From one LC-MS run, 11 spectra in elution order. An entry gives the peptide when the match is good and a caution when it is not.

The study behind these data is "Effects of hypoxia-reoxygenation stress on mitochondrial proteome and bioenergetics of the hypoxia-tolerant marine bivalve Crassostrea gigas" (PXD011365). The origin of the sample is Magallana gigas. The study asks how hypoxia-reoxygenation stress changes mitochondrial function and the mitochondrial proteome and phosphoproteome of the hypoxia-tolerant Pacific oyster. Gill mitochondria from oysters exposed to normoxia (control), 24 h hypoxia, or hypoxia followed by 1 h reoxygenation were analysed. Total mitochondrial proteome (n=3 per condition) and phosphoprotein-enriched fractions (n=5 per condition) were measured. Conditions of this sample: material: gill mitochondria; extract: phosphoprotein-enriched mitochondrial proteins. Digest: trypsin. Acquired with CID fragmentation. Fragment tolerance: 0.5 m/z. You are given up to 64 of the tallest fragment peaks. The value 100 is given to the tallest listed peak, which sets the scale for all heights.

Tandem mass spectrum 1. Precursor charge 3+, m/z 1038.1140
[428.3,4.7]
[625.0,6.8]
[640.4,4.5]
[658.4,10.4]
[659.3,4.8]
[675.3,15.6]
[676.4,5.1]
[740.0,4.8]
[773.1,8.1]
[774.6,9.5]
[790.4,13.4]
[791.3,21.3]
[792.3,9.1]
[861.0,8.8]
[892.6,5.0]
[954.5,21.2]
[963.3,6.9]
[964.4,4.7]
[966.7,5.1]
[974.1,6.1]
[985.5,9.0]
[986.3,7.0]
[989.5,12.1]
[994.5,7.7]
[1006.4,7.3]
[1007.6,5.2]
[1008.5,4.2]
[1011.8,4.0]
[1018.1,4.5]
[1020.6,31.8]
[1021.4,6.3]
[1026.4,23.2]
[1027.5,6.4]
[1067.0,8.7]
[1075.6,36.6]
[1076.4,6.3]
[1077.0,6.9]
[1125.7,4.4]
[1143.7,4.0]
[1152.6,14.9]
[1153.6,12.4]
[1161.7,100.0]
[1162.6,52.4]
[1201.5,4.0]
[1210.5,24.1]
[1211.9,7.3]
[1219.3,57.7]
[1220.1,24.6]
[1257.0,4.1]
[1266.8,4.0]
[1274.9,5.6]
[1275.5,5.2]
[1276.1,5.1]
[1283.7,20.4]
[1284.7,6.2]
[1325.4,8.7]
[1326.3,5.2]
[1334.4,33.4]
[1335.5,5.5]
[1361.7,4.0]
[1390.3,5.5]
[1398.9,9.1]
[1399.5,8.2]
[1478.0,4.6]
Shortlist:
1) ASGTETEN(deam)GDATAGENKTENKTDDQQGQSK [90%]
Modified residues: deamidation on N8
Cleavages seen: 11 of 29
Protein match: XK-related protein (CGI_10026220, K1QE53)
Identified fragments: y22++ 1161.7, y23++ 1219.3, y20++ 1075.6, y25++ 1334.4, b8 791.3, y24++ or b25++ 1283.7, y6 675.3, y22-H2O++ 1152.6, y7 790.4, b7-H2O or y6-NH3 658.4, y26++ 1398.9, b8 13C 792.3, y28+++ 985.5, y15++ 861.0, y20-NH3++ or y20-H2O++ 1067.0, y25-H2O++ or y25-NH3++ 1325.4, b10 963.3, y11++ 625.0, y13++ 740.0, b10 13C 964.4, b5-H2O 428.3

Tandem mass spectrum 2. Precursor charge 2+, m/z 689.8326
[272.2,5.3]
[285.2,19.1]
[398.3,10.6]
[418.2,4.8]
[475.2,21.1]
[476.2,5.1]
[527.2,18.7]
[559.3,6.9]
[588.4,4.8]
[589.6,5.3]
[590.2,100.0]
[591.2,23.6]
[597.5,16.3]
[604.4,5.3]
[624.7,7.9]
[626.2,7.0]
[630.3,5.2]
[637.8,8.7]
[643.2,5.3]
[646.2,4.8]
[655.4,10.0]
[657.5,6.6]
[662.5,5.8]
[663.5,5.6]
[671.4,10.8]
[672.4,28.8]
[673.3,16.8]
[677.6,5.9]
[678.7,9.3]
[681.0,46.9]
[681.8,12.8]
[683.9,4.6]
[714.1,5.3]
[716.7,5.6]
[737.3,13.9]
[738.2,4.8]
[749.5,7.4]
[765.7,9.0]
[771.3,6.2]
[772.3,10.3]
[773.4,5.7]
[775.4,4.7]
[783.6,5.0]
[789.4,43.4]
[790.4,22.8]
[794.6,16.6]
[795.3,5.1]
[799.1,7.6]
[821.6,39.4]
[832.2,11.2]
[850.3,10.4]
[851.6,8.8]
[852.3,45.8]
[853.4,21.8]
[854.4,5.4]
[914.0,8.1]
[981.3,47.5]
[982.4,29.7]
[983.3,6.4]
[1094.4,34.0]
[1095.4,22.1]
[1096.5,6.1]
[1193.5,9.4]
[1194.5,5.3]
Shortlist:
1) GQVIEYVN(deam)GQDR [95%]
Modified residues: deamidation on N8
Cleavages seen: 7 of 11
Identified fragments: y5 590.2, y8 981.3, parent-H2O++ 681.0, y7 852.3, b7 789.4, y9 1094.4, y8 13C 982.4, b6-H2O 672.4, y5 13C 591.2, b7 13C 790.4, y9 13C 1095.4, y7 13C 853.4, y4 475.2, b3 285.2, b5 527.2, y10++ 597.5, y6-H2O 671.4, b4 398.3, b7-NH3 772.3, y10 1193.5, b7-H2O 771.3, b7-NH3 13C 773.4, y2-H2O 272.2, y10 13C 1194.5, y4 13C 476.2, y3 418.2

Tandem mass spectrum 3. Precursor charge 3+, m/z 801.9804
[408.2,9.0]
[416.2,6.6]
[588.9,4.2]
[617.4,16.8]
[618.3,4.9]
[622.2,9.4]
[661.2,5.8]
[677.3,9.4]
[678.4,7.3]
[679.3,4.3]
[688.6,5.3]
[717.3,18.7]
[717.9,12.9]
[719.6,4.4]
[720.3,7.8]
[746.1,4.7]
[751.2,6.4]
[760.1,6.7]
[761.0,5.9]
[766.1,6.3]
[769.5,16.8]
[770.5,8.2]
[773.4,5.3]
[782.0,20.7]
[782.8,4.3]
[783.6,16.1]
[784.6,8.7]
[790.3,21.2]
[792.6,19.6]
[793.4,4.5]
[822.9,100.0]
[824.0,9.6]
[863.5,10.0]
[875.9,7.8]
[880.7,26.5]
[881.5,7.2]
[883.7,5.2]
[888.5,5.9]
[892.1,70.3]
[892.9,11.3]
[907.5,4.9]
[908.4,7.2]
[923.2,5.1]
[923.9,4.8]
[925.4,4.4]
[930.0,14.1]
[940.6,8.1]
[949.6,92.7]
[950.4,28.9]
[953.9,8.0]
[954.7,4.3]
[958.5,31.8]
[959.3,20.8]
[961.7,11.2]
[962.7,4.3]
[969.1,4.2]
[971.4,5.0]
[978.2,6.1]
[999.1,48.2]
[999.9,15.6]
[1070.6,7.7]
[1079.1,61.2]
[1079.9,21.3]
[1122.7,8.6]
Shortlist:
1) C(cam)SC(cam)VDGYEGSLC(cam)QHSVDEC(pam)K [70%]
Identified fragments: y16++ 949.6, y15++ 892.1, y18++ 1079.1, y17++ 999.1, y13++ 782.0, y12++ 717.3, y14++ 863.5, b5 622.2, b3 408.2, y19++ 1122.7, y6 751.2, b17++ 978.2, y7 888.5, b6-H2O 661.2, b8 971.4

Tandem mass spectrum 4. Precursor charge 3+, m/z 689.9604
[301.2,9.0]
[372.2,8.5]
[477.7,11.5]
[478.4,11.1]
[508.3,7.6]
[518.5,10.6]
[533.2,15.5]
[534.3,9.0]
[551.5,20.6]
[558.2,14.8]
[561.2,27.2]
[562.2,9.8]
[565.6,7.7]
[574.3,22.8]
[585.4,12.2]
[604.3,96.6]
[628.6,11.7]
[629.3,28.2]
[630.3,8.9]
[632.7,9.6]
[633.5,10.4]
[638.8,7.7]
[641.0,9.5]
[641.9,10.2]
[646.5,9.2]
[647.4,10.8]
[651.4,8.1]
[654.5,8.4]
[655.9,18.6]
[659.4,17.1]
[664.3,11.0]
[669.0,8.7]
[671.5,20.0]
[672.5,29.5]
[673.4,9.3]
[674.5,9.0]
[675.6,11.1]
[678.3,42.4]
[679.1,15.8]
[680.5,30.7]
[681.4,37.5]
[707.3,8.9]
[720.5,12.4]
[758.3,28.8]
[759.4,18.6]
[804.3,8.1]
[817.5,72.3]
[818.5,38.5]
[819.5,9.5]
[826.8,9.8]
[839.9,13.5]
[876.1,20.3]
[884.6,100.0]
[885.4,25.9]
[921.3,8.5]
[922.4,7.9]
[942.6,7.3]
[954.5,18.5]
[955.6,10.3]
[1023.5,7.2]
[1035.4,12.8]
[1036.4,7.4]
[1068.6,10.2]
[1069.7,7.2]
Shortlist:
1) (cam)-NEDKYPTQNYEAWSEH [55%]
2) NE(cam)DKYPTQNYEAWSEH [10%]
Identified fragments for the first candidate: y14++ 884.6, y11++ 681.4, y6 758.3, y5 629.3, b9++ 574.3, b10++ 655.9, y4 558.2, y8 1035.4, b11++ 720.5, y8++ 518.5, y13++ 826.8, b2 301.2, y5 13C 630.3, b5 707.3, y7 921.3, y3 372.2, b6 804.3, b8-H2O++ 508.3, y8 13C 1036.4

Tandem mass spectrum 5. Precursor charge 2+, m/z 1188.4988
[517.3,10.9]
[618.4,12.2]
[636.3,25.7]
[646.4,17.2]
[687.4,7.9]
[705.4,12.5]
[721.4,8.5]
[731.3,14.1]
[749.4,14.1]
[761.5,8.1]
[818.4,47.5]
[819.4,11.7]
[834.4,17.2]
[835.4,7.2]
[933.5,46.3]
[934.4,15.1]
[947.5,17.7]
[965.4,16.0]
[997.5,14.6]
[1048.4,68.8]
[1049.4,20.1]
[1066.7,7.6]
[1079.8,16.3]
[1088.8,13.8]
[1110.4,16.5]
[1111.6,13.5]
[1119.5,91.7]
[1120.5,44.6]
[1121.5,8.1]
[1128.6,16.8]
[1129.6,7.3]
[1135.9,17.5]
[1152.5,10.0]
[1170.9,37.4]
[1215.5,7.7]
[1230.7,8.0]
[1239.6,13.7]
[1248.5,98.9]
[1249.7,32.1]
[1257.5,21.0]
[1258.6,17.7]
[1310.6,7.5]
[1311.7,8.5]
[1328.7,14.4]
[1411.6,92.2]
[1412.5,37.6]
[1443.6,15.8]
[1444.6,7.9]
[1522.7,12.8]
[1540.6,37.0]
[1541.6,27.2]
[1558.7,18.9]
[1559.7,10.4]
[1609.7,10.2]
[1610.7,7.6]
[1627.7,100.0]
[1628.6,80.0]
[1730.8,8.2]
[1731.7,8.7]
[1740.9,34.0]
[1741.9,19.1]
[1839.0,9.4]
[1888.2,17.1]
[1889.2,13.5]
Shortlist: no confident match

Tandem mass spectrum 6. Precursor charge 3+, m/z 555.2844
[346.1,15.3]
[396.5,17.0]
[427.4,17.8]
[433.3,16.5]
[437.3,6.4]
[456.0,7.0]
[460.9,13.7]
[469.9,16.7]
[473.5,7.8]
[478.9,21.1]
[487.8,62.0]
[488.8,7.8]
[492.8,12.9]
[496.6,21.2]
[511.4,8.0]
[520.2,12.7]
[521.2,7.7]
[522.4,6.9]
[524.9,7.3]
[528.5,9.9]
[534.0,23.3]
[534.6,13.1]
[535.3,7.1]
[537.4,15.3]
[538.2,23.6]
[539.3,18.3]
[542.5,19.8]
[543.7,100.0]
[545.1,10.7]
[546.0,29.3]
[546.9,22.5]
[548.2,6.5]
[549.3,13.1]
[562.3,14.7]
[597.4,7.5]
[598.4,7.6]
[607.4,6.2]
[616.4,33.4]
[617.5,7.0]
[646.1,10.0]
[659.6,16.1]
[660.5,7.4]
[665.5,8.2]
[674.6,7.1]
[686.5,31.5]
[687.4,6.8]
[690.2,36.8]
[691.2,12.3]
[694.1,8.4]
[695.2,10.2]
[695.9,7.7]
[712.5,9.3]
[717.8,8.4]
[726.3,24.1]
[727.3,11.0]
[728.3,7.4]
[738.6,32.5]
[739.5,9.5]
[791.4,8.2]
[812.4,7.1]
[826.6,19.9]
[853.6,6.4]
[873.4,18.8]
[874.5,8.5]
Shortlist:
1) (cam)-LPMVVEFTQESAQK [45%]
2) LPM(cam)VVEFTQESAQK [25%]
3) LPMVVE(cam)FTQESAQK [5%]
Identified fragments for the first candidate: b8++ 487.8, y6 690.2, b10++ 616.4, b12-H2O++ 686.5, b6 726.3, b7 873.4, y7++ 396.5, y8++ 469.9, y4 433.3, y3 346.1, y5 562.3, y6 13C 691.2, b6 13C 727.3, b7 13C 874.5, y7 791.4, b5 597.4, b7++ 437.3, b10-H2O++ 607.4

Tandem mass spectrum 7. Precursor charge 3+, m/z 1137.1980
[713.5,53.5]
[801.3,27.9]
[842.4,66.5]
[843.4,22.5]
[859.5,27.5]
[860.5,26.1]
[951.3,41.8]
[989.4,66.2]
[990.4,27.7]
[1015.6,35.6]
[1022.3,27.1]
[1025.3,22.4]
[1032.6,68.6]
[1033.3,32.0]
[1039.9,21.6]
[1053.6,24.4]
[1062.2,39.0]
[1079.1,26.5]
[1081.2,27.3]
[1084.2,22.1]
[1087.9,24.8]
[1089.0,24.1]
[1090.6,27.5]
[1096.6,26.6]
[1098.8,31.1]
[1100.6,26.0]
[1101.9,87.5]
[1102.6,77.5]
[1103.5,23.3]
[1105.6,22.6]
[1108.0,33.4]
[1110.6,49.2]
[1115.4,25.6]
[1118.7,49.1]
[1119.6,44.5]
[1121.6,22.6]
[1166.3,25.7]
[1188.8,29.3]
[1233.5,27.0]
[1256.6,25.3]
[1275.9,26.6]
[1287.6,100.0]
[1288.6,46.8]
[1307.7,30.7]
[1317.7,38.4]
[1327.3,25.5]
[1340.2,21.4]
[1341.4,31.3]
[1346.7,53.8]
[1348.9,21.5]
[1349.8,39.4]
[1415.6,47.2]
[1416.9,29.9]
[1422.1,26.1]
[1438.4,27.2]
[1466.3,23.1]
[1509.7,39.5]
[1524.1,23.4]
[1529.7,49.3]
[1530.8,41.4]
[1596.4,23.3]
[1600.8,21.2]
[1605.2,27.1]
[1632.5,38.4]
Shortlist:
1) YENKPNIC(pam)VTLYGDGAANQGQLFEAYNM(ox)AK [85%]
Modified residues: propionamide on C8 and oxidation on M28
Cleavages seen: 16 of 29
Identified fragments: y11 1287.6, y9 1102.6, y19++ 1032.6, y7 842.4, y8 989.4, b11 1346.7, y6 713.5, y13 1529.7, y12 1415.6, y11 13C 1288.6, y18++ 951.3, y13 13C 1530.8, b12 1509.7, b19++ 1062.2, b29++ 1632.5, y8 13C 990.4, b7 859.5, b20++ 1090.6, y26++ 1438.4, b10 1233.5, b23-H2O++ or y23++ 1275.9, y9 13C 1103.5, b26++ 1466.3, y7 13C 843.4, b24-H2O++ 1340.2, y14 1600.8

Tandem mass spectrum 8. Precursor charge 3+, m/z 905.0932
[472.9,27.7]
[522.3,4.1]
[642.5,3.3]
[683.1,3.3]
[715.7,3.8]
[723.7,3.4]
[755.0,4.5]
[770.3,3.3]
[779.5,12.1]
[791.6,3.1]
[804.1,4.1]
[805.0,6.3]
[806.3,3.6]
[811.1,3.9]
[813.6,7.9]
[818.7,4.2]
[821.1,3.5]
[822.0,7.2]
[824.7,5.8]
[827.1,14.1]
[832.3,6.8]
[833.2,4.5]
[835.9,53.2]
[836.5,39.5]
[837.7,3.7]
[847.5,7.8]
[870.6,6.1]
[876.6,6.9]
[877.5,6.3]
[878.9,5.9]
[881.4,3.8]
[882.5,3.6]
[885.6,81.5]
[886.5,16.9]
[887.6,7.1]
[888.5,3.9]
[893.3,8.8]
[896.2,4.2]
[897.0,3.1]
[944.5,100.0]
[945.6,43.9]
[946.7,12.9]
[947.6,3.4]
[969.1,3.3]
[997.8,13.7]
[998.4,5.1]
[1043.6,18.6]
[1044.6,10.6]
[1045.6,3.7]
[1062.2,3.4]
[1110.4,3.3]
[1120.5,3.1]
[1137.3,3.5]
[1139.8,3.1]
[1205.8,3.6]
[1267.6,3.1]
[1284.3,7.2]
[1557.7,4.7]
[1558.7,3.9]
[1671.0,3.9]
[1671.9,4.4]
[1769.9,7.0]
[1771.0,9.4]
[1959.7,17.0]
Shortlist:
1) ENTEGEYSNLEYQIVPGC(pam)IENLK [35%]
Identified fragments: y8 944.5, b15++ 885.6, b14++ 835.9, y8 13C 945.6, y8++ 472.9, y9 1043.6, b14-H2O++ 827.1, b13++ 779.5, y9 13C 1044.6, b15 13C 1771.0, b8-NH3 893.3, y7 847.5, b15 1769.9, b13 1557.7, y14-H2O 1671.9, y9++ 522.3, b13 13C 1558.7, b7-NH3 806.3, b13-H2O++ 770.3

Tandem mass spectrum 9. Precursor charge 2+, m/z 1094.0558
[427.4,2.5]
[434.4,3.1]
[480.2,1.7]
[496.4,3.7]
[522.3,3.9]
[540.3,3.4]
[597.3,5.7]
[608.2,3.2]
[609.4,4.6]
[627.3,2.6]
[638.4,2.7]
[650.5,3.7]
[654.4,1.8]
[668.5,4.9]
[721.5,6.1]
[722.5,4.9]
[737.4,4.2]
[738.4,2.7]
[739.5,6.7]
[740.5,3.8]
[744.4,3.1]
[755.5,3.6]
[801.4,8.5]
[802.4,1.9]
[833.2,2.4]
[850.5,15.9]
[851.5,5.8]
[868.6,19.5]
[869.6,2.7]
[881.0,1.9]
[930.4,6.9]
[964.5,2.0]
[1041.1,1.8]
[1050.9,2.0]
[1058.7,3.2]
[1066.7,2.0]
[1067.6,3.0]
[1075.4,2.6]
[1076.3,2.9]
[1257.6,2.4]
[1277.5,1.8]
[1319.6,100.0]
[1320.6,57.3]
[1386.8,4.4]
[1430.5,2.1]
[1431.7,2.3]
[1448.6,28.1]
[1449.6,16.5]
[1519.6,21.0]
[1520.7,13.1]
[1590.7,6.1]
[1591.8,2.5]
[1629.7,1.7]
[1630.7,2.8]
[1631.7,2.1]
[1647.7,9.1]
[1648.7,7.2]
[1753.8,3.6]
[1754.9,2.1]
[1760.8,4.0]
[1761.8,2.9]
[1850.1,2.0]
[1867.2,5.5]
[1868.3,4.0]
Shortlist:
1) VLTILQAEPEYEGFYIC(pam)K [75%]
Identified fragments: y10 1319.6, y10 13C 1320.6, y11 1448.6, y12 1519.6, b8 868.6, y11 13C 1449.6, b8-H2O 850.5, y12 13C 1520.7, y13 1647.7, y6 801.4, y13 13C 1648.7, y7 930.4, b7 739.5, b14 1590.7, b7-H2O 721.5, y4 597.3, b6 668.5, b12 1386.8, y14 1760.8, b5-H2O 522.3, b7 13C 740.5, b6-H2O 650.5, b15 1753.8, b5 540.3, y3 434.4, y5 744.4, y14 13C 1761.8, y13-NH3 1630.7, b8 13C 869.6, b14 13C 1591.8, b4 427.4, b11 1257.6, y11-H2O 1430.5, y13-NH3 13C 1631.7, b15 13C 1754.9, y6 13C 802.4, y13-H2O 1629.7

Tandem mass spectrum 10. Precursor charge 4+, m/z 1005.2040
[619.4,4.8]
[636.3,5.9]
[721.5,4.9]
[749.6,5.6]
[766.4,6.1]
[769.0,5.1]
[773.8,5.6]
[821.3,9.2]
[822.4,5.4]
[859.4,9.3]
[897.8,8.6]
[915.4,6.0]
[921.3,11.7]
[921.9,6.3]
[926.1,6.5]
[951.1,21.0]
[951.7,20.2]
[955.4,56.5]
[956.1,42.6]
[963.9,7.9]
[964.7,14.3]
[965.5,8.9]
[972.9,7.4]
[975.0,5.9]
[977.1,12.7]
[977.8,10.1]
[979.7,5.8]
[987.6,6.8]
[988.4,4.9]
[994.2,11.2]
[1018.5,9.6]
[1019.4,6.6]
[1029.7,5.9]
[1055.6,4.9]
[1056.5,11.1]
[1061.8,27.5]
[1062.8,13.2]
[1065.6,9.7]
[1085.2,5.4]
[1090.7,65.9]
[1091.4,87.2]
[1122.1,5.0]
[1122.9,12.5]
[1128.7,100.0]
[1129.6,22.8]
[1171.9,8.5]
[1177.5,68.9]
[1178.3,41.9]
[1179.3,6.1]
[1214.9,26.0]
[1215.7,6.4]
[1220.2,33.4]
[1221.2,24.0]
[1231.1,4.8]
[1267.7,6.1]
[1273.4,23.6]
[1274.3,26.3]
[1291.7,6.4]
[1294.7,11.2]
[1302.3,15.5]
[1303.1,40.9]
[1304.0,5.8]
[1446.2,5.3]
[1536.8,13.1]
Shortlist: not identified

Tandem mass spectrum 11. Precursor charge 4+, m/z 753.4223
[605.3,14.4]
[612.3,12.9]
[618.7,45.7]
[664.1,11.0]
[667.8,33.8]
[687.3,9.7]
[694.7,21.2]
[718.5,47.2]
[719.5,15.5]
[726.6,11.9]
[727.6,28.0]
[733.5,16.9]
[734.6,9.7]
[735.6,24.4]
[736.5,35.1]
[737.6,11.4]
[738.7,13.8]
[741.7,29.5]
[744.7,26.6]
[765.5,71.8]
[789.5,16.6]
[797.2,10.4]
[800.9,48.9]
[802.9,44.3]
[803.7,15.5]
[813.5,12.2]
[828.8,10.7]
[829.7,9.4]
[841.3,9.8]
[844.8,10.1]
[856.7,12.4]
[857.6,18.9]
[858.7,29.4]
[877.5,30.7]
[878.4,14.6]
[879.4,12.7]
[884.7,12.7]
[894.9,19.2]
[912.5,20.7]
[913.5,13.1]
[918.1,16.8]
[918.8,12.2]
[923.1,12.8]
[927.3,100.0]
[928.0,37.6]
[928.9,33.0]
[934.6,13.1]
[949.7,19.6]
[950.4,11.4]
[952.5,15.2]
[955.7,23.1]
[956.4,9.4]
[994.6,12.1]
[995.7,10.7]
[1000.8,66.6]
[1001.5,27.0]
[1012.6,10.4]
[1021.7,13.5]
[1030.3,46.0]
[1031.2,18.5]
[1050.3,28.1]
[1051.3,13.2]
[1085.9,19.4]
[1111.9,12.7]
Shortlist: unidentified